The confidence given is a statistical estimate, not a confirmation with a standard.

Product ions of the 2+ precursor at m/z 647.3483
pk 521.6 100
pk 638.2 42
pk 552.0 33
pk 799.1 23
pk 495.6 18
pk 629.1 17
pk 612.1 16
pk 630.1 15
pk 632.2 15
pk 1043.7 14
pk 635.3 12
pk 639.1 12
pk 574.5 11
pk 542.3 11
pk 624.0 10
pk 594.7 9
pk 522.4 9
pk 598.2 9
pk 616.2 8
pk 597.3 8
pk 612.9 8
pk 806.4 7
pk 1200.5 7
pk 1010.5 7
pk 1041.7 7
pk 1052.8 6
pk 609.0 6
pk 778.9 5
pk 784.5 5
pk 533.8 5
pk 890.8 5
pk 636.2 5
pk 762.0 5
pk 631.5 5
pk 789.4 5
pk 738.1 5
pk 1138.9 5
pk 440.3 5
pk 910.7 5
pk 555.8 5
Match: HLTSAQSVLDSK(+8.01)
Estimated probability: 0.35
Precursor neutral mass: 1292.682 Da
Peak assignments: 784.5: y7; 1043.7: y10; 1052.8: b10; 806.4: b8-H2O

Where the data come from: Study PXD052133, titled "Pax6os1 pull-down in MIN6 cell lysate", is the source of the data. In terms of species, the sample is from Mus musculus. Conditions of this sample: strain: MIN6; material: cell lysate; treatment: RNA pull-down; bait: Pax6os1 (heavy) mixed with Slc16a1 3' UTR control (light). The digesting enzyme was trypsin. Fragmentation: CID; instrument: Orbitrap Fusion. MS2 resolution: low (0.5 m/z tolerance).